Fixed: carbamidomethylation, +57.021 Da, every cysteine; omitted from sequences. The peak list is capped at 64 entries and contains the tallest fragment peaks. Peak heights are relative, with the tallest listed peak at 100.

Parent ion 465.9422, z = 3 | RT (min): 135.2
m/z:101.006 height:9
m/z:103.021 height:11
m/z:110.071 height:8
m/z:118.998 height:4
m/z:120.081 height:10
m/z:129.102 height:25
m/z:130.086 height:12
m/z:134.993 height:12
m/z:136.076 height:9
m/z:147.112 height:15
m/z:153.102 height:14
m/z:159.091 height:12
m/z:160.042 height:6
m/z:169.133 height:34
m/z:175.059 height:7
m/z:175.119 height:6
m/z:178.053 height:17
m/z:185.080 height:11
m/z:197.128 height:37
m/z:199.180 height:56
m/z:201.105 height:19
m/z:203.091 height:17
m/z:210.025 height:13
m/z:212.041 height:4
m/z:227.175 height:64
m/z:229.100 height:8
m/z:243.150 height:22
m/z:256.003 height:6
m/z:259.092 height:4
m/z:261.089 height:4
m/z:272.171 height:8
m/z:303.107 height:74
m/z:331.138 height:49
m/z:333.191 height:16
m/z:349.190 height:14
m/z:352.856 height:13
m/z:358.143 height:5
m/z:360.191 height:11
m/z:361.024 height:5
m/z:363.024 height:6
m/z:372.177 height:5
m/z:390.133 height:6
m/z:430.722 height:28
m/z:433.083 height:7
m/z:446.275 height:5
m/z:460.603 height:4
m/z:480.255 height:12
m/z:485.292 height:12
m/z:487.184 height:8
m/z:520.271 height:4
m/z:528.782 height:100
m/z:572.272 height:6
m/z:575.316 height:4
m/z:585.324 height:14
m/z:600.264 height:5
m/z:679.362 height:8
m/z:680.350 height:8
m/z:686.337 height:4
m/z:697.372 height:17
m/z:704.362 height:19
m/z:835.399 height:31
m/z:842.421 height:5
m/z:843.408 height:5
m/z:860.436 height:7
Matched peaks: y1 +R = 175.119, y2 +P = 272.171, y4 +GR = 485.292, y4(2+) = 243.150, y6 +PD = 697.372, y6(2+) = 349.190, y7 +Y = 860.436, y7(2+) = 430.722, y8(2+) +V = 480.255, y9(2+) +P = 528.782, y9(3+) = 352.856, y10(2+) +I = 585.324, b2 +IL = 227.175, y6-18 = 679.362, y6-17 = 680.350, y7-18 = 842.421, y7-17 = 843.408, y9-17(2+) = 520.271, a2 = 199.180, internal PVY = 360.191, internal PVYPD = 572.272, immonium Y = 136.076
Rank 1: ILIPVYPDGRPR
Estimated confidence: 0.99
Also possible: -
Molecular formula: C65H106N18O16; Precursor mass error: +1.0 ppm; Explained intensity: 43%; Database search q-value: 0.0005; Source protein: Protein ROOT PRIMORDIUM DEFECTIVE 1 (LOC104210004, A0A1U7UWE1); Protein positions: 548-559

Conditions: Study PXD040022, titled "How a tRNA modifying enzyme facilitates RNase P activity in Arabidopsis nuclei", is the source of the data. Species of origin: Nicotiana benthamiana. Sample conditions: material: leaves; extract: immunoprecipitation. Proteins were subjected to digestion with trypsin. Instrument for these spectra: Q Exactive.